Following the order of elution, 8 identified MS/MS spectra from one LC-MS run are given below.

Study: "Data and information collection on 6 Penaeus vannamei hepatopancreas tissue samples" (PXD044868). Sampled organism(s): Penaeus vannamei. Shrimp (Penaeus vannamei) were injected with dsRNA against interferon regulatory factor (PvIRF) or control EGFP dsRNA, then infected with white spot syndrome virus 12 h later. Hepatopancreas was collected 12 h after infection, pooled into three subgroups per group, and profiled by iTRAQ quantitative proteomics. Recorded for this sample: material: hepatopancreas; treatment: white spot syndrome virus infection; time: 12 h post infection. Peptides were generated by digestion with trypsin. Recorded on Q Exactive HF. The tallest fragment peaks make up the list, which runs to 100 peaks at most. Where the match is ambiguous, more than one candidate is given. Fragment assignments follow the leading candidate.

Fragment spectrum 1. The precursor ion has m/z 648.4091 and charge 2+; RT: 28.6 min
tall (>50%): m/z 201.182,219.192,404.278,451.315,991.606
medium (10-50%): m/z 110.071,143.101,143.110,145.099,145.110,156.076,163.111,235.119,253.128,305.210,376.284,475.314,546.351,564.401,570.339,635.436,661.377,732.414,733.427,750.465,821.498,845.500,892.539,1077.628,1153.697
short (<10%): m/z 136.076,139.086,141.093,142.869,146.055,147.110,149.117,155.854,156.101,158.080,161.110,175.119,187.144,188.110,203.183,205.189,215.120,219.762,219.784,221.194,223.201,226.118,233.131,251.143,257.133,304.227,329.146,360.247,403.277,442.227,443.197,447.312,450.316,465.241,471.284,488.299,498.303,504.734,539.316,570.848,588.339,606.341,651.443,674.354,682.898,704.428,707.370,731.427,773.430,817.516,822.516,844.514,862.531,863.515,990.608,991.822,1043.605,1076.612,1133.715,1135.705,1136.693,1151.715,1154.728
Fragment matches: 451.32 y1 +K[iTRAQ8plex], 564.40 y2 +I, 635.44 y3 +A, 750.47 y4 +D, 821.50 y5 +A, 892.54 y6 +A, 404.28 b1 +[iTRAQ8plex]-V, 475.31 b2 +A, 546.35 b3 +A, 661.38 b4 +D, 732.41 b5 +A, 845.50 b6 +I, 733.43 y4-NH3, 376.28 a1, 329.15 internal-AADA, 305.21 intact tag
Hits:
1. [iTRAQ8plex]-VAADAIK[iTRAQ8plex] (95%)
Monoisotopic mass: 1294.8070 Da | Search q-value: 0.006 | Observed mass: 1294.804 Da

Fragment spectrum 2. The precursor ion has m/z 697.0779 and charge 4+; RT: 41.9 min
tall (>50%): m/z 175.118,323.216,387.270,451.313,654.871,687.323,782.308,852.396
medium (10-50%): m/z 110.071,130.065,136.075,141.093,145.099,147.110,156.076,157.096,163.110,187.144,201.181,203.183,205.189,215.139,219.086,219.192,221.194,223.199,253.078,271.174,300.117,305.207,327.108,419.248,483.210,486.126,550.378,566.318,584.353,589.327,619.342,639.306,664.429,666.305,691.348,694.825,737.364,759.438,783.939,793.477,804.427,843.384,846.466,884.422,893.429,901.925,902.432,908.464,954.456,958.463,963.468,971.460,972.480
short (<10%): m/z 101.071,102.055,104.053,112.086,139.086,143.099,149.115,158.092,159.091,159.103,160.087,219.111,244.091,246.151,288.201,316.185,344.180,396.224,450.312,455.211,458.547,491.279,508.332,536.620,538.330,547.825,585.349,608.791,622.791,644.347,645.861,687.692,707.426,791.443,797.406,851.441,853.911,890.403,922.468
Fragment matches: 175.12 y1 +R, 246.15 y2 +A, 687.32 y12²⁺, 458.55 y12³⁺, 419.25 b1 +[iTRAQ8plex]-N, 566.32 b2 +F, 851.44 b5 +IGD, 908.46 b6 +G, 158.09 y1-NH3, 538.33 a2, 104.05 Imm-M, 112.09 Imm-R-NH3, 305.21 intact tag
Hits:
1. [iTRAQ8plex]-NFIGDGMNC[Carbamidomethyl]VPGITC[Carbamidomethyl]ADRPC[Carbamidomethyl]AR (90%)
Monoisotopic mass: 2784.2871 Da | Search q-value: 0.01 | Species: Penaeus vannamei | Observed mass: 2784.282 Da

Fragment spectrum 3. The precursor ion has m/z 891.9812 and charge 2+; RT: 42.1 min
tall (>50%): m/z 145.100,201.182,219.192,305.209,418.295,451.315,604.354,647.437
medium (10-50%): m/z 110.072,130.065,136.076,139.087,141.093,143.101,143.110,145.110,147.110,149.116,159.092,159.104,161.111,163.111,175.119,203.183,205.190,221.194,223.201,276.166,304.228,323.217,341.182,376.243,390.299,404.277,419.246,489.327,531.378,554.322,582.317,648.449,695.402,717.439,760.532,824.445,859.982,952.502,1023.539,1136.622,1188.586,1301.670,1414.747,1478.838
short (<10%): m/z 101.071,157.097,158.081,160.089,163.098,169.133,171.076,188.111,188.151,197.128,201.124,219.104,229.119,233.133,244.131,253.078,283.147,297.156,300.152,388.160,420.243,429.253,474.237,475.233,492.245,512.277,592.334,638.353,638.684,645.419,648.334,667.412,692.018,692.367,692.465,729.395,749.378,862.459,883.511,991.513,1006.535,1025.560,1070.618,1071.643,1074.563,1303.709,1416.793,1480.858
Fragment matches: 175.12 y1 +R, 276.17 y2 +T, 492.25 y4 +SE, 648.33 y6 +GV, 749.38 y7 +T, 862.46 y8 +L, 991.51 y9 +E, 418.30 b1 +[iTRAQ8plex]-I, 531.38 b2 +I, 645.42 b3 +N, 474.24 y4-H2O, 1188.59 y11-CH4SO, 1301.67 y12-CH4SO, 390.30 a1, 859.98 p-CH4SO²⁺
Hits:
1. [iTRAQ8plex]-IINM[Oxidation]ELTGVSETR (90%)
Monoisotopic mass: 1781.9500 Da | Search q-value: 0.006 | Species: Penaeus vannamei | Observed mass: 1781.948 Da

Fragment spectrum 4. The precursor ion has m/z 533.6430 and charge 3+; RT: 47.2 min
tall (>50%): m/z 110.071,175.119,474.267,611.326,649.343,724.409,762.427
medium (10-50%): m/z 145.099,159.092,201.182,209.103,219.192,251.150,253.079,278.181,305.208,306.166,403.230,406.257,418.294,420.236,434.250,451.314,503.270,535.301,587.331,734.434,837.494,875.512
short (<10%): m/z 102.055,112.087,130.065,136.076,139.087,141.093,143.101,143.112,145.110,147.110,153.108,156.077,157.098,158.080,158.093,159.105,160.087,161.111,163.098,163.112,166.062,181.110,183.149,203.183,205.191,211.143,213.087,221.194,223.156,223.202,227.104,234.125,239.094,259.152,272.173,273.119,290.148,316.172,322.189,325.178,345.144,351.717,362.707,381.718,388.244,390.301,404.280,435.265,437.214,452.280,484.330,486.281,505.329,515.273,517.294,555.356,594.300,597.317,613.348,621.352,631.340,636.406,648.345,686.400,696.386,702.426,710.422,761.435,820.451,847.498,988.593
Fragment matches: 175.12 y1 +R, 290.15 y2 +D, 403.23 y3 +L, 474.27 y4 +A, 611.33 y5 +H, 306.17 y5²⁺, 724.41 y6 +L, 362.71 y6²⁺, 837.49 y7 +L, 406.26 b1 +[iTRAQ8plex]-T, 535.30 b2 +E, 649.34 b3 +N, 762.43 b4 +L, 875.51 b5 +L, 988.59 b6 +L, 158.09 y1-NH3, 273.12 y2-NH3, 594.30 y5-NH3, 517.29 b2-H2O, 631.34 b3-H2O, 621.35 a3, 734.43 a4, 181.11 internal-HA-CO, 209.10 internal-HA, 223.16 internal-LH-CO, 251.15 internal-LH, 322.19 internal-LHA, 437.21 internal-HALD, 102.06 Imm-E, 110.07 Imm-H, 112.09 Imm-R-NH3
Hits:
1. [iTRAQ8plex]-TENLLLHALDR (99%)
Monoisotopic mass: 1597.9095 Da | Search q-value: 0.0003 | Species: Penaeus vannamei | Observed mass: 1597.907 Da

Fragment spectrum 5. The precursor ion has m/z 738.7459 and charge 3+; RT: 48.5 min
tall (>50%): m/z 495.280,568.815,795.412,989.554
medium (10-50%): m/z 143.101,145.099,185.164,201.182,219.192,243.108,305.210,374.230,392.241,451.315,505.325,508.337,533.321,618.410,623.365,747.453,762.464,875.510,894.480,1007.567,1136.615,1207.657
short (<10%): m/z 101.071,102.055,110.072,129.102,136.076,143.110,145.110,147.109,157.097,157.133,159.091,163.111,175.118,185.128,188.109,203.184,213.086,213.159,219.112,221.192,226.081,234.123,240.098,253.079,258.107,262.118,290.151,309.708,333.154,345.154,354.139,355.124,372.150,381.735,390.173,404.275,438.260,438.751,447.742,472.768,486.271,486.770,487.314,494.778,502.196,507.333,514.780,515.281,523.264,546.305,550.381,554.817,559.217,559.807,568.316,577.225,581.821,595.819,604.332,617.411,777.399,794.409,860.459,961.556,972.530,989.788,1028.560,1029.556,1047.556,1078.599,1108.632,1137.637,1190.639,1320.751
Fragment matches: 451.32 y1 +K[iTRAQ8plex], 508.34 y2 +G, 623.37 y3 +D, 795.41 y5 +GD, 894.48 y6 +V, 447.74 y6²⁺, 1007.57 y7 +L, 1078.60 y8 +A, 392.24 b1 +[iTRAQ8plex]-S, 505.33 b2 +L, 618.41 b3 +L, 747.45 b4 +E, 875.51 b5 +Q, 989.55 b6 +N, 1136.62 b7 +F, 1207.66 b8 +A, 1320.75 b9 +L, 777.40 y5-H2O, 495.28 y7-H2O²⁺, 604.33 y9-H2O²⁺, 487.31 b2-H2O, 972.53 b6-NH3, 1190.64 b8-NH3, 961.56 a6, 1108.63 a7, 129.10 internal-VG-CO, 157.10 internal-VG, 157.13 internal-AL-CO, 185.13 internal-AL, 185.16 internal-LV-CO, 213.16 internal-LV, 219.11 internal-FA, 234.12 internal-NF-CO, 240.10 internal-EQ-H2O, 243.11 internal-QN, 258.11 internal-EQ, 262.12 internal-NF, 333.15 internal-NFA, 354.14 internal-EQN-H2O, 372.15 internal-EQN, 390.17 internal-QNF, 101.07 Imm-Q, 102.06 Imm-E, 305.21 intact tag
Hits:
1. [iTRAQ8plex]-SLLEQNFALVGDDGK[iTRAQ8plex] (99%)
Monoisotopic mass: 2213.2153 Da | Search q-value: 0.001 | Species: Penaeus vannamei | Observed mass: 2213.216 Da

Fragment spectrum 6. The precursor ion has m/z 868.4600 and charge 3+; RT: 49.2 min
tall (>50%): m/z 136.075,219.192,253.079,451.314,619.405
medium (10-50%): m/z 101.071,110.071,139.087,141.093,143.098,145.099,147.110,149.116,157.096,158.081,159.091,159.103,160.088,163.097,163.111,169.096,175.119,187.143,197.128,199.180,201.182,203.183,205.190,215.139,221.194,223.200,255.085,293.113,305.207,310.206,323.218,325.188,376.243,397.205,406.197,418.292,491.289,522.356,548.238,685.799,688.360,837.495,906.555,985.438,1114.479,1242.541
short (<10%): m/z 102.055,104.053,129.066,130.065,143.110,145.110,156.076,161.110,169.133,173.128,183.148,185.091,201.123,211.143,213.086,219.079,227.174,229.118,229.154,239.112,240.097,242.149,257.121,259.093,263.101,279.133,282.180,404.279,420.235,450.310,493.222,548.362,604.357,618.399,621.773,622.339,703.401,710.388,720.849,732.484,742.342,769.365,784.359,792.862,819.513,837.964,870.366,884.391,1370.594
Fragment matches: 451.31 y1 +K[iTRAQ8plex], 522.36 y2 +A, 619.41 y3 +P, 310.21 y3²⁺, 732.48 y4 +L, 819.51 y5 +S, 906.56 y6 +S, 491.29 b1 +[iTRAQ8plex]-W, 769.37 b3 +MM[Oxidation], 884.39 b4 +D, 985.44 b5 +T, 1114.48 b6 +E, 1242.54 b7 +Q, 1370.59 b8 +Q, 282.18 internal-LPA, 101.07 Imm-Q, 102.06 Imm-E, 104.05 Imm-M, 159.09 Imm-W
Hits:
1. [iTRAQ8plex]-WMM[Oxidation]DTEQQLTISSLPAK[iTRAQ8plex] (85%)
2. [iTRAQ8plex]-WM[Oxidation]MDTEQQLTISSLPAK[iTRAQ8plex] (15%)
The fragments leave the site open.
Monoisotopic mass: 2602.3596 Da | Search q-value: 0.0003 | Species: Penaeus vannamei | Observed mass: 2602.358 Da

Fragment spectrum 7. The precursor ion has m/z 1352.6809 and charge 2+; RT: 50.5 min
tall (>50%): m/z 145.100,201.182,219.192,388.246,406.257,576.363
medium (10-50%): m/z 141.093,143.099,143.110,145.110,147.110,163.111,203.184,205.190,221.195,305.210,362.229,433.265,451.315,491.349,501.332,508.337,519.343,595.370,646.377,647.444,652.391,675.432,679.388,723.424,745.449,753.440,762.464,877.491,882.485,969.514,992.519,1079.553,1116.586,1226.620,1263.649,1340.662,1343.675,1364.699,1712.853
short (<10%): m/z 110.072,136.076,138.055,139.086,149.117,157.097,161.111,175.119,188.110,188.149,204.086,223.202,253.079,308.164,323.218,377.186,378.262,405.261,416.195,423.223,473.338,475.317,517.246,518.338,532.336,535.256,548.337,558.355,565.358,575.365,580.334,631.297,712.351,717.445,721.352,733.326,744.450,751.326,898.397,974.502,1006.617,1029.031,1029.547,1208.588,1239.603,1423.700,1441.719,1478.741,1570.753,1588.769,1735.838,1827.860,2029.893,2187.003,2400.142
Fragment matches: 451.32 y1 +K[iTRAQ8plex], 508.34 y2 +G, 595.37 y3 +S, 652.39 y4 +G, 753.44 y5 +T, 882.49 y6 +E, 969.51 y7 +S, 1116.59 y8 +F, 1263.65 y9 +F, 1364.70 y10 +T, 1478.74 y11 +N, 1712.85 y13 +SF, 1827.86 y14 +D, 406.26 b1 +[iTRAQ8plex]-T, 519.34 b2 +I, 576.36 b3 +G, 675.43 b4 +V, 762.46 b5 +S, 877.49 b6 +D, 992.52 b7 +D, 1079.55 b8 +S, 1226.62 b9 +F, 1340.66 b10 +N, 1441.72 b11 +T, 1588.77 b12 +F, 1735.84 b13 +F, 501.33 b2-H2O, 558.36 b3-H2O, 744.45 b5-H2O, 974.50 b7-H2O, 1423.70 b11-H2O, 1570.75 b12-H2O, 378.26 a1, 491.35 a2, 1343.68 p-H2O²⁺, 157.10 internal-GV, 305.21 intact tag
Hits:
1. [iTRAQ8plex]-TIGVSDDSFNTFFSETGSGK[iTRAQ8plex] (99%)
Monoisotopic mass: 2703.3489 Da | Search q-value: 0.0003 | Species: Penaeus vannamei | Observed mass: 2703.347 Da

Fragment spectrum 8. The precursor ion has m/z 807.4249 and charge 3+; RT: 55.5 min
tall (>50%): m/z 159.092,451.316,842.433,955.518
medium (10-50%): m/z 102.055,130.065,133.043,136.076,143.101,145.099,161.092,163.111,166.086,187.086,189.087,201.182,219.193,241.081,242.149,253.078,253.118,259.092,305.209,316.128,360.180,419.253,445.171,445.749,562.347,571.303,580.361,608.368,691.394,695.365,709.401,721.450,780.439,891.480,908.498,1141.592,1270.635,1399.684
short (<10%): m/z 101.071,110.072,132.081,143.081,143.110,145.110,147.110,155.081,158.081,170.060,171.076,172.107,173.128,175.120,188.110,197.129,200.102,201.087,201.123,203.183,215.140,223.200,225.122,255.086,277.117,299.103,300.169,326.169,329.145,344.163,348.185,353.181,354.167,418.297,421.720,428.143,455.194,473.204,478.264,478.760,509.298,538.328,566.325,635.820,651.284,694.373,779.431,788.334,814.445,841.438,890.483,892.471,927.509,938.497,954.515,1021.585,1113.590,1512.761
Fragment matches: 451.32 y1 +K[iTRAQ8plex], 580.36 y2 +E, 709.40 y3 +E, 780.44 y4 +A, 908.50 y5 +Q, 1021.59 y6 +I, 419.25 b1 +[iTRAQ8plex]-N, 566.33 b2 +F, 695.37 b3 +E, 842.43 b4 +F, 955.52 b5 +L, 1141.59 b6 +W, 1270.64 b7 +E, 1399.68 b8 +E, 1512.76 b9 +I, 562.35 y2-H2O, 691.39 y3-H2O, 890.48 y5-H2O, 891.48 y5-NH3, 445.75 y5-H2O²⁺, 938.50 b5-NH3, 538.33 a2, 172.11 internal-QA-CO, 200.10 internal-QA, 201.09 internal-AE, 241.08 internal-EE-H2O, 242.15 internal-IQ, 259.09 internal-EE, 277.12 internal-FE, 300.17 internal-LW, 316.13 internal-WE, 329.15 internal-QAE, 445.17 internal-WEE, 101.07 Imm-Q, 102.06 Imm-E, 159.09 Imm-W
Hits:
1. [iTRAQ8plex]-NFEFLWEEIQAEEK[iTRAQ8plex] (99%)
Monoisotopic mass: 2419.2521 Da | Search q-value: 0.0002 | Species: Penaeus vannamei | Observed mass: 2419.253 Da